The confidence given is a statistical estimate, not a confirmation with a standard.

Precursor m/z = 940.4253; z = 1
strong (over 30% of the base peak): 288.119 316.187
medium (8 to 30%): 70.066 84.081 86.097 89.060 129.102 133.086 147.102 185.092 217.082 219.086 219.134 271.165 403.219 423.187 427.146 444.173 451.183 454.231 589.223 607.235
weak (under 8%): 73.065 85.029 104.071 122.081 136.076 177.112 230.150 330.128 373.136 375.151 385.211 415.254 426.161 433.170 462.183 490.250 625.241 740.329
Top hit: SEAYSSPSI [almost certain]
Calculated mass: 939.4185 Da | Bond coverage: 6 of 8 | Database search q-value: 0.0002 | Observed mass: 939.418 Da
Marked peaks:
* 70.066 = Imm-P
* 86.097 = Imm-L/I
* 136.076 = Imm-Y
* 185.092 = SP internal
* 217.082 = b2
* 219.134 = y2
* 288.119 = b3
* 316.187 = y3
* 385.211 = y4-H2O
* 403.219 = y4
* 423.187 = a4
* 433.170 = b4-H2O
* 451.183 = b4
* 490.250 = y5
* 607.235 = b6-H2O
* 625.241 = b6

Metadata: This one is from Homo sapiens. Sample conditions: strain: HMy2.C1R transfected with HLA-B*40:02; material: B lymphoblastoid cells; extract: HLA class I-bound peptides (W6/32 immunoaffinity, acid elution). Which protease was used? None; the peptides were measured undigested. Spectra from Q Exactive, fragmentation method HCD.